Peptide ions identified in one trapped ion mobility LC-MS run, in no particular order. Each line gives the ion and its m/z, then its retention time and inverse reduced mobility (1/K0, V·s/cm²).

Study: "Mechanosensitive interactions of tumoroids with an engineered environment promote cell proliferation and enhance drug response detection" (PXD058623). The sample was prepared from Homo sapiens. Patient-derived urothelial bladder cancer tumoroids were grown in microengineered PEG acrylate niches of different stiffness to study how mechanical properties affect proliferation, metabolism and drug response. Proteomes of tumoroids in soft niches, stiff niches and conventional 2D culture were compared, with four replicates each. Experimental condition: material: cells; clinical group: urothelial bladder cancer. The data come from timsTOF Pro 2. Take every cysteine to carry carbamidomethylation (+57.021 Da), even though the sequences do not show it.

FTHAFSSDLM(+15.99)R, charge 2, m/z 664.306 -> 1/K0 0.934, RT 16.6 min
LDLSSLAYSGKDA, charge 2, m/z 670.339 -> 1/K0 0.941, RT 31.1 min
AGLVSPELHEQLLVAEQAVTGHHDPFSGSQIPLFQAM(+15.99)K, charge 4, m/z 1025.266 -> 1/K0 1.096, RT 40.7 min
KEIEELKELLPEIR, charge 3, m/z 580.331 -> 1/K0 0.862, RT 33.0 min
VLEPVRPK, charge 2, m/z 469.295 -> 1/K0 0.808, RT 10.2 min
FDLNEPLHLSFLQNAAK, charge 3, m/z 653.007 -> 1/K0 0.847, RT 38.1 min
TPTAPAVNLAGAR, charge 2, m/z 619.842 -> 1/K0 0.888, RT 20.3 min
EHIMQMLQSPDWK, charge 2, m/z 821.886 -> 1/K0 1.021, RT 30.7 min
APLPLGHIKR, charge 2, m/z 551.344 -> 1/K0 0.853, RT 13.8 min
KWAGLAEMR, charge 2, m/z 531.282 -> 1/K0 0.848, RT 19.8 min
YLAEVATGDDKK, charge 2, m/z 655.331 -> 1/K0 0.945, RT 11.6 min
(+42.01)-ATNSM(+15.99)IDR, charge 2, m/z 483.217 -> 1/K0 0.808, RT 5.4 min
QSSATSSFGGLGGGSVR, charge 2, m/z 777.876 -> 1/K0 1.000, RT 20.4 min
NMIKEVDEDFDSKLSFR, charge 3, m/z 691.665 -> 1/K0 0.904, RT 31.8 min
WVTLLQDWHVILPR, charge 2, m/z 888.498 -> 1/K0 1.166, RT 42.0 min
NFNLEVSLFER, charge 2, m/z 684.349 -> 1/K0 0.944, RT 38.5 min
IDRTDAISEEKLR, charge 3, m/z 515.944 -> 1/K0 0.832, RT 12.7 min
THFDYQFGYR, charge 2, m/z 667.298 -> 1/K0 0.916, RT 22.5 min
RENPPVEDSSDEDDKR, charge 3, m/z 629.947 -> 1/K0 0.862, RT 6.4 min
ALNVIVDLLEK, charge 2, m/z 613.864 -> 1/K0 0.892, RT 41.9 min
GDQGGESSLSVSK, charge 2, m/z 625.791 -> 1/K0 0.883, RT 9.9 min
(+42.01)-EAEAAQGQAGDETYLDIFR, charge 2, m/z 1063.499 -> 1/K0 1.201, RT 29.7 min
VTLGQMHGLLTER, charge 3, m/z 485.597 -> 1/K0 0.767, RT 27.8 min
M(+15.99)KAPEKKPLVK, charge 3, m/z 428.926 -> 1/K0 0.776, RT 5.5 min
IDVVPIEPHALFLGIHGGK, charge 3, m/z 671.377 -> 1/K0 0.948, RT 35.0 min
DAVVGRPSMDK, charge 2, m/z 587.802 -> 1/K0 0.867, RT 10.0 min
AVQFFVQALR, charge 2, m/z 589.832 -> 1/K0 0.867, RT 35.1 min
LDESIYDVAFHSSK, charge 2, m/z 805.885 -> 1/K0 1.103, RT 29.4 min
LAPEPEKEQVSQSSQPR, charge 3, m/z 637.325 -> 1/K0 0.871, RT 9.7 min
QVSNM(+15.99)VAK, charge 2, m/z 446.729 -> 1/K0 0.778, RT 5.6 min
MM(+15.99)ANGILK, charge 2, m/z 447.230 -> 1/K0 0.791, RT 16.0 min
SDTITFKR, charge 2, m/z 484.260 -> 1/K0 0.784, RT 12.0 min
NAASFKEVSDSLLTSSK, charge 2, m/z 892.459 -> 1/K0 1.115, RT 27.2 min
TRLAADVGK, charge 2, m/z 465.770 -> 1/K0 0.798, RT 8.2 min
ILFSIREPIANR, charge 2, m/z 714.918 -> 1/K0 1.003, RT 29.6 min
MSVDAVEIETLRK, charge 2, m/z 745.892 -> 1/K0 1.022, RT 26.2 min
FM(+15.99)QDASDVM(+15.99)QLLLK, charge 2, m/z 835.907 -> 1/K0 1.077, RT 33.6 min
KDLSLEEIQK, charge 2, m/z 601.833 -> 1/K0 0.884, RT 17.0 min
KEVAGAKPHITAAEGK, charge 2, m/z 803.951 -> 1/K0 1.031, RT 6.8 min